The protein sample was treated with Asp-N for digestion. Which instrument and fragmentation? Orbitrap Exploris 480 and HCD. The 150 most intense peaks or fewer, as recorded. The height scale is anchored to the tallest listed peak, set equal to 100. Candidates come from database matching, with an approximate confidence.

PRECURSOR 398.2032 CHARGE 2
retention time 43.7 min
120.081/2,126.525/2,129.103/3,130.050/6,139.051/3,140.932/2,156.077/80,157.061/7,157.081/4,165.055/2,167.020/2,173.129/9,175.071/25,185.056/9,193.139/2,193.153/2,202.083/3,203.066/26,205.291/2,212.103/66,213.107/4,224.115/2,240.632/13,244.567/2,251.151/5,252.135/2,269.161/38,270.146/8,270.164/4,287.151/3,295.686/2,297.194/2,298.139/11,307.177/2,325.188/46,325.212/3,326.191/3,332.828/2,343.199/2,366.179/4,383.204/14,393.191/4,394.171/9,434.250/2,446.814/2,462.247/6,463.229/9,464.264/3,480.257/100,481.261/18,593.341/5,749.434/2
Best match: DSIPNLH (0.99)
Formula: C34H54N10O12 | Calculated mass: 794.3923 Da | Share of listed intensity explained: 84% | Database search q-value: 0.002
Matched peaks: 156.077 -> y1 +H; 269.161 -> y2 +L; 383.204 -> y3 +N; 480.257 -> y4 +P; 240.632 -> y4^2; 593.341 -> y5 +I; 203.066 -> b2 +DS; 251.151 -> y2-18; 366.179 -> y3-17; 462.247 -> y4-18; 463.229 -> y4-17; 185.056 -> b2-18; 298.139 -> b3-18; 175.071 -> a2; 212.103 -> int(PN); 325.188 -> int(IPN); 157.081 -> y1 M+1; 213.107 -> int(PN) M+1; 270.164 -> y2 M+1; 326.191 -> int(IPN) M+1; 481.261 -> y4 M+1